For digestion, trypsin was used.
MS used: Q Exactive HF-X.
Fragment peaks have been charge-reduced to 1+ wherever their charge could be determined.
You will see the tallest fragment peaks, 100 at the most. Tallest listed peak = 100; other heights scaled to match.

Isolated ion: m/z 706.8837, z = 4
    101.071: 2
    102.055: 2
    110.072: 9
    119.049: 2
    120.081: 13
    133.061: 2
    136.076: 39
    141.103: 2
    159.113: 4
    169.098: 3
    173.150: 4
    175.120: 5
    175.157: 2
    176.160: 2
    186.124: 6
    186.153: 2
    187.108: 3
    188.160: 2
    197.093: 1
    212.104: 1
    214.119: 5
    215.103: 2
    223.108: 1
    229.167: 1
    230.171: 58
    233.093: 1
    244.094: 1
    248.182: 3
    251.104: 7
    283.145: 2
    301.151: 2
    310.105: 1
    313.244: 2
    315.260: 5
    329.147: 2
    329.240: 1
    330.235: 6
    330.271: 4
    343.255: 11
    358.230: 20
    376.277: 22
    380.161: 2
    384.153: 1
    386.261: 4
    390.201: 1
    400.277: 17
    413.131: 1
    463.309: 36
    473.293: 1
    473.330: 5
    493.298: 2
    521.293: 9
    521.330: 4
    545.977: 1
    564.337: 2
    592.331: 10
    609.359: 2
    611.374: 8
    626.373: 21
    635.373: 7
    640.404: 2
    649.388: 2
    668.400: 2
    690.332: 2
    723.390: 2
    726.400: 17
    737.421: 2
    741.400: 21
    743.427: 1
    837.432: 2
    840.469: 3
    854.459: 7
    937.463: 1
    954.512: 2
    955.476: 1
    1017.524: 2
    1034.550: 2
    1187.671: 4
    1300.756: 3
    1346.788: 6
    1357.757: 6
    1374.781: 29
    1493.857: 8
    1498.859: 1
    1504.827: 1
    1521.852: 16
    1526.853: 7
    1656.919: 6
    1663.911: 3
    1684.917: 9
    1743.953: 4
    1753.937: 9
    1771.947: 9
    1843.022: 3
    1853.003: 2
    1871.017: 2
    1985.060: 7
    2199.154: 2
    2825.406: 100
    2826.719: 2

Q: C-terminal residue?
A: That is lysine (K).

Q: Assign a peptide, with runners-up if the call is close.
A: (+229.16)-LGPNDQYK(+229.16)FYSVNVDYSK(+229.16)
Probability correct: 0.99

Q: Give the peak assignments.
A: 376.277 -> y1 | 463.309 -> y2 | 626.373 -> y3 | 741.400 -> y4 | 840.469 -> y5 | 954.512 -> y6 | 343.255 -> b1 | 400.277 -> b2 | 611.374 -> b4 | 726.400 -> b5 | 854.459 -> b6 | 1017.524 -> b7 | 1374.781 -> b8 | 1521.852 -> b9 | 1684.917 -> b10 | 1771.947 -> b11 | 1871.017 -> b12 | 1985.060 -> b13 | 2199.154 -> b15 | 723.390 -> y4-H2O | 837.432 -> b6-NH3 | 1357.757 -> b8-NH3 | 1504.827 -> b9-NH3 | 1753.937 -> b11-H2O | 1853.003 -> b12-H2O | 315.260 -> a1 | 1346.788 -> a8 | 1493.857 -> a9 | 1656.919 -> a10 | 1743.953 -> a11 | 1843.022 -> a12 | 159.113 -> internal SV-CO | 169.098 -> internal SV-H2O | 186.124 -> internal VN-CO | 187.108 -> internal SV | 212.104 -> internal PN | 214.119 -> internal VN | 215.103 -> internal VD | 223.108 -> internal YS-CO | 233.093 -> internal YS-H2O | 244.094 -> internal DQ | 251.104 -> internal YS | 301.151 -> internal SVN | 329.147 -> internal NVD | 384.153 -> internal GPND | 521.330 -> internal YK(+229.16) | 649.388 -> internal QYK(+229.16) | 668.400 -> internal YK(+229.16)F | 101.071 -> imm Q | 120.081 -> imm F | 136.076 -> imm Y | 230.171 -> cleaved tag

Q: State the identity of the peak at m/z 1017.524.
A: The annotation at m/z 1017.524 is b7, which stands for the first 7 residues (LGPNDQY), charge 1+.

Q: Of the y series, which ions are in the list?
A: y1, y2, y3, y4, y5 and y6.